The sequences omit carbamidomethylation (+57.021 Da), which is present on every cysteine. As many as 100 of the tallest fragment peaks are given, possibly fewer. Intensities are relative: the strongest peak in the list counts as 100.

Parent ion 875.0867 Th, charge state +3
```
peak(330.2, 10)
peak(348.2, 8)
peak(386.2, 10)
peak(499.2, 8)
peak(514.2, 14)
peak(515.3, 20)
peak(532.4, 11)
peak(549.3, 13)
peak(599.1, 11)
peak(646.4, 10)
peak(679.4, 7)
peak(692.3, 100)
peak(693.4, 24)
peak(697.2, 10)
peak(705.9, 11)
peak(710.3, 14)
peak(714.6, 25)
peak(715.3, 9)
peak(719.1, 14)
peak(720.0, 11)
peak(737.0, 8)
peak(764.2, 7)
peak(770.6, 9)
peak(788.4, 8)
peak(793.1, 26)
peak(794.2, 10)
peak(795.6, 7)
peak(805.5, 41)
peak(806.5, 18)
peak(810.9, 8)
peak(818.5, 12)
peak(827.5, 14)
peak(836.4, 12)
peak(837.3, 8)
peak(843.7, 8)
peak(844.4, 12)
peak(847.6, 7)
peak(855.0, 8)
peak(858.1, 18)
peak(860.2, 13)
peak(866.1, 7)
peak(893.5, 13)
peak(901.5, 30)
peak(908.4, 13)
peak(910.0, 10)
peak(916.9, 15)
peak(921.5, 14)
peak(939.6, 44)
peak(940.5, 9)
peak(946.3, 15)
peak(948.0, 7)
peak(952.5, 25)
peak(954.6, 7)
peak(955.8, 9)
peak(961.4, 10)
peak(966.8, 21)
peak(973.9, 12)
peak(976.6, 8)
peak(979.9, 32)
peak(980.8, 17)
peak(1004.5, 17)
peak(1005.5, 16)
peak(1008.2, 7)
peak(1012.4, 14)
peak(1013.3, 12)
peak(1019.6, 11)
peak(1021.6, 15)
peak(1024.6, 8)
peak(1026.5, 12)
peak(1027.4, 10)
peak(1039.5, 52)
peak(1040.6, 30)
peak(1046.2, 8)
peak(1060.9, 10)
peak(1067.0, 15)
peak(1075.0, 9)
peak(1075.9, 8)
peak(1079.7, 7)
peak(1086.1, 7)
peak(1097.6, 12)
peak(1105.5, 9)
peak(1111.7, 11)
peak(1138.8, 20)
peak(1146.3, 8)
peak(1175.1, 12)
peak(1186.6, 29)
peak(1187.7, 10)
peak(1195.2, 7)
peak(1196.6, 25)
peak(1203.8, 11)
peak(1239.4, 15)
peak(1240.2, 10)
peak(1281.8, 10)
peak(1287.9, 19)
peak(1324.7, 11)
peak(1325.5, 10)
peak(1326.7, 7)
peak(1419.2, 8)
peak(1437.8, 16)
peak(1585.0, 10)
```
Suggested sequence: FAEESDLFSAVQLFSFICQQEK
Estimated confidence: high, 99%
Modifications: only the fixed ones | Chemical formula: C119H175N27O38S | Share of listed intensity explained: 50% | Cleavages seen: 14 of 21 | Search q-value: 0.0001 | Taxon: Trypanosoma brucei | Precursor neutral mass: 2622.238 Da
Fragment annotation: 330.2 is b3-H2O, 348.2 is b3, 515.3 is y4-NH3, 532.4 is y4, 599.1 is b11^2, 679.4 is b6, 692.3 is y5, 693.4 is y5 13C, 714.6 is y11^2, 764.2 is y12^2, 788.4 is y6-NH3, 793.1 is b14^2, 805.5 is y6, 806.5 is y6 13C, 827.5 is b15-H2O^2, 836.4 is b15^2, 910.0 is b16^2, 921.5 is b8-H2O, 939.6 is b8, 940.5 is b8 13C, 952.5 is y7, 966.8 is b17^2, 1021.6 is y8-H2O or y17-H2O^2, 1026.5 is b9, 1027.4 is b9 13C, 1039.5 is y8, 1040.6 is y8 13C, 1097.6 is b10, 1138.8 is y19^2, 1186.6 is y9, 1187.7 is y9 13C, 1196.6 is b11, 1239.4 is b21^2, 1324.7 is b12, 1437.8 is b13

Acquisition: Sample organism: Trypanosoma brucei brucei TREU927. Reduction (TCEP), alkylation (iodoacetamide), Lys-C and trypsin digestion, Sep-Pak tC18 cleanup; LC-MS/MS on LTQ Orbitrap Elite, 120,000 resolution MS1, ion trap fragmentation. Cleavage enzyme: trypsin. Which instrument? LTQ Orbitrap Elite. Expect fragment mass errors of up to 0.5 m/z.